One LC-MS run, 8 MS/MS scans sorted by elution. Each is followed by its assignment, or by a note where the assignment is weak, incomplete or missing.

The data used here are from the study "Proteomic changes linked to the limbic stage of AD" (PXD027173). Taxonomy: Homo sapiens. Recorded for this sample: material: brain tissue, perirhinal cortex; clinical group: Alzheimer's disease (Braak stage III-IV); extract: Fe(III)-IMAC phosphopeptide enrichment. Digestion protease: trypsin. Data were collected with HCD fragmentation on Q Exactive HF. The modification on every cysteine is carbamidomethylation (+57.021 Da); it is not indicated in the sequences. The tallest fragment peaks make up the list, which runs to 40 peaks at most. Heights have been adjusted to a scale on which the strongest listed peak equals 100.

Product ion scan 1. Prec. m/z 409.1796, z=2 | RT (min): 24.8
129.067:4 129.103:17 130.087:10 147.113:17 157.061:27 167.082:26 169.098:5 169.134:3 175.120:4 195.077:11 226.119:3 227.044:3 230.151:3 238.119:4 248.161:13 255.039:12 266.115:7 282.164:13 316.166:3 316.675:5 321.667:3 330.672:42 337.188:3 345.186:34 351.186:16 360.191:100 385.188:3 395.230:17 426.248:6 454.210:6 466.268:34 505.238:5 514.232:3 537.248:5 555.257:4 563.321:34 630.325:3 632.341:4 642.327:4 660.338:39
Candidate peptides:
#1 SS(+79.97)PAFTK - 95%
PTMs: phosphorylation on S2
Backbone bonds with an ion: 5 of 6
Peak assignments: 360.191 (precursor-H3PO4²⁺), 563.321 (y5), 466.268 (y4), 157.061 (b2-H3PO4), 147.113 (y1), 129.103 (y1-H2O), 395.230 (y3), 282.164 (y5²⁺), 248.161 (y2), 255.039 (b2), 130.087 (y1-NH3), 169.098 (int(PA)), 316.675 (y6-H3PO4²⁺), 632.341 (y6-H3PO4), 316.166 (int(PAF)), 227.044 (a2), 230.151 (y2-H2O)

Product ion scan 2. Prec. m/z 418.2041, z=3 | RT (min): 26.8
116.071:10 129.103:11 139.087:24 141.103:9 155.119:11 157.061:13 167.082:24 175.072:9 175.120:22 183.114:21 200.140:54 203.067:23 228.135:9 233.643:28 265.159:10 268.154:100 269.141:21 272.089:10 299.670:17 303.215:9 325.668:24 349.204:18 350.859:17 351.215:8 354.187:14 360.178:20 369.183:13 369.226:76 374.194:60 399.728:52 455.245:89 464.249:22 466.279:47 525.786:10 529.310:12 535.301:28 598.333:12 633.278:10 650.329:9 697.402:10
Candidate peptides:
#1 NLETVS(+79.97)PERK - 99%
PTMs: phosphorylation on S6
Backbone bonds with an ion: 3 of 9
Peak assignments: 200.140 (a2), 399.728 (y7-H3PO4²⁺), 464.249 (y8-H3PO4²⁺), 349.204 (y6-H3PO4²⁺), 299.670 (y5-H3PO4²⁺), 598.333 (y5-H3PO4), 529.310 (y4), 129.103 (y1-H2O), 265.159 (y4²⁺), 697.402 (y6-H3PO4), 228.135 (b2), 303.215 (y2)

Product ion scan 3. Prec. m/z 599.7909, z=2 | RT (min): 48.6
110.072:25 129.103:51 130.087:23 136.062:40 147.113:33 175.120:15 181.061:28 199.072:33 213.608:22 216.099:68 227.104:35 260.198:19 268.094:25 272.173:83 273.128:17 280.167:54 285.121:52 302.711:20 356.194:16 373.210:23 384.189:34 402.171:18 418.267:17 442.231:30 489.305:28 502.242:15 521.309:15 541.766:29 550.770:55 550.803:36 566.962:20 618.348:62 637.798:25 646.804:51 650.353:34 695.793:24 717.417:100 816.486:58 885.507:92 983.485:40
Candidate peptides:
#1 SQS(+79.97)VVEAGTLK - 99%
PTMs: phosphorylation on S3
Backbone bonds with an ion: 8 of 10
Peak assignments: 717.417 (y7), 885.507 (y9-H3PO4), 216.099 (b2), 618.348 (y6), 816.486 (y8), 285.121 (b3-H3PO4), 129.103 (y1-H2O), 983.485 (y9), 550.803 (precursor-H3PO4²⁺), 384.189 (b4-H3PO4), 147.113 (y1), 199.072 (b2-NH3), 489.305 (y5), 130.087 (y1-NH3), 260.198 (y2), 418.267 (y4)

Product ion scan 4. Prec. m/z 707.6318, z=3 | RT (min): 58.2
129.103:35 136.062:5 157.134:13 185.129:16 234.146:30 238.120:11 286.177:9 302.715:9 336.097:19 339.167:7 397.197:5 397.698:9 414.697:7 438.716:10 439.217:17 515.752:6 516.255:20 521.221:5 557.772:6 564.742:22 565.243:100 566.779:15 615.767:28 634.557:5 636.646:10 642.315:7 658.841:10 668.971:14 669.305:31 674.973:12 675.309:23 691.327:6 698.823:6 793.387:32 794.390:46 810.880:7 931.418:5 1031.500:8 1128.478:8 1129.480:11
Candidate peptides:
#1 S(+79.97)AKSEESLTS(+79.97)LHAVDGDSK - 15%
#2 S(+79.97)AKS(+79.97)EESLTSLHAVDGDSK - 10%
#3 S(+79.97)AKSEESLT(+79.97)SLHAVDGDSK - 5%
#4 SAKS(+79.97)EESLTS(+79.97)LHAVDGDSK - 5%
Peak assignments (first sequence): 129.103 (y1-H2O), 234.146 (y2), 675.309 (precursor-H3PO4³⁺+i), 674.973 (precursor-H3PO4³⁺), 414.697 (y8²⁺), 691.327 (y7), 521.221 (y5)

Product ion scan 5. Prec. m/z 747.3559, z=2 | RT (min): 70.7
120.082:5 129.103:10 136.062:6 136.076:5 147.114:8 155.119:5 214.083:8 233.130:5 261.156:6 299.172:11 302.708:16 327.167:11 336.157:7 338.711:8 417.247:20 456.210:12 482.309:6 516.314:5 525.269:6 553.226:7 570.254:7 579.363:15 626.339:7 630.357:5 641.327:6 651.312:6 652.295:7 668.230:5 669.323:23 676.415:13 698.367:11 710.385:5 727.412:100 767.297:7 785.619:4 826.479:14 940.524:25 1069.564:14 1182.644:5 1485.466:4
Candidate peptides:
#1 SGS(+79.97)LENVPNVGVNK - 85%
#2 S(+79.97)GSLENVPNVGVNK - 10%
PTMs: phosphorylation on S3
Backbone bonds with an ion: 10 of 13
Peak assignments (first sequence): 727.412 (y7), 940.524 (y9), 669.323 (b7-H3PO4), 417.247 (y4), 826.479 (y8), 1069.564 (y10), 456.210 (b5-H3PO4), 698.367 (precursor-H3PO4²⁺), 327.167 (b4-H3PO4), 129.103 (y1-H2O), 214.083 (b3-H3PO4), 147.114 (y1), 570.254 (b6-H3PO4), 626.339 (y12-H3PO4²⁺), 767.297 (b7), 261.156 (y2), 1182.644 (y11), 710.385 (y7-NH3), 630.357 (y6), 668.230 (b6), 516.314 (y5)

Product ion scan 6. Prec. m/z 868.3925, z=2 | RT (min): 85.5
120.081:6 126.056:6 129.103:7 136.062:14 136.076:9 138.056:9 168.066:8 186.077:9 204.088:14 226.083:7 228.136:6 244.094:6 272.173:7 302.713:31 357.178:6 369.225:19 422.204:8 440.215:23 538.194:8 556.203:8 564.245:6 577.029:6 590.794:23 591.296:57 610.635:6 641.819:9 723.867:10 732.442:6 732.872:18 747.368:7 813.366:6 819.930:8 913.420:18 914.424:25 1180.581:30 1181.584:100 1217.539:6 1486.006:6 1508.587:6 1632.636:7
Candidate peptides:
#1 S(+79.97)SSLTPGIGGPDSMPPR - 35%
#2 SSS(+79.97)LTPGIGGPDSMPPR - 25%
#3 SSSLT(+79.97)PGIGGPDSMPPR - 15%
#4 SS(+79.97)SLTPGIGGPDSMPPR - 15%
Peak assignments (first sequence): 1180.581 (y12), 590.794 (y12²⁺), 369.225 (y3), 913.420 (y9), 538.194 (b5-H2O), 556.203 (b5), 272.173 (y2), 357.178 (b4-H3PO4), 244.094 (b3-H3PO4), 228.136 (int(GIG))

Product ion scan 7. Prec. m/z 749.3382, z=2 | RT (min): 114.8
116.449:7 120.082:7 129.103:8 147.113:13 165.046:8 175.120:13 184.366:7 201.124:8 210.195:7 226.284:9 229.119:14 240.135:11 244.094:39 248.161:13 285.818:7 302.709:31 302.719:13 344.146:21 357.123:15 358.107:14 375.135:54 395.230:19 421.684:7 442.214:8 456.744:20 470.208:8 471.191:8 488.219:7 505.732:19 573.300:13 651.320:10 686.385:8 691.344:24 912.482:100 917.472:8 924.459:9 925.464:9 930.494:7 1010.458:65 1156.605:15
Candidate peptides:
#1 QDMLPEIESLS(+79.97)R - 50%
#2 QDMLPEIES(+79.97)LSR - 50%
Peak assignments (first sequence): 912.482 (y8-H3PO4), 1010.458 (y8), 375.135 (b3), 244.094 (b2), 456.744 (y8-H3PO4²⁺), 505.732 (y8²⁺), 357.123 (b3-H2O), 1156.605 (y10-H3PO4), 358.107 (b3-NH3), 573.300 (y5-H3PO4), 175.120 (y1), 201.124 (int(SL)), 470.208 (b4-H2O), 471.191 (b4-NH3), 686.385 (y6-H3PO4), 488.219 (b4)

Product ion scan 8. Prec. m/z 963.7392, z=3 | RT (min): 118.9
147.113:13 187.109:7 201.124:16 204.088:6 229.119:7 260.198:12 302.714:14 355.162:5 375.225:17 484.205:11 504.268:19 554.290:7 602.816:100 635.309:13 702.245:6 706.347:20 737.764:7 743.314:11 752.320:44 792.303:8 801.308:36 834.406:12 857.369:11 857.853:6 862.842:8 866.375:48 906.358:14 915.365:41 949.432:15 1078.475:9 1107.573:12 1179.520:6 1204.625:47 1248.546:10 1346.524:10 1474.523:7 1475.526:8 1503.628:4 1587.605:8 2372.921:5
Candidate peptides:
#1 AGSS(+79.97)QDDQEDASDDALPPYSELELTR - 20%
#2 AGS(+79.97)SQDDQEDASDDALPPYSELELTR - 20%
#3 AGSSQDDQEDAS(+79.97)DDALPPYSELELTR - 15%
Peak assignments (first sequence): 602.816 (y10²⁺), 1204.625 (y10), 1107.573 (y9), 1587.605 (b16-H3PO4), 1475.526 (b15-H3PO4+i), 554.290 (y9²⁺), 1474.523 (b15-H3PO4)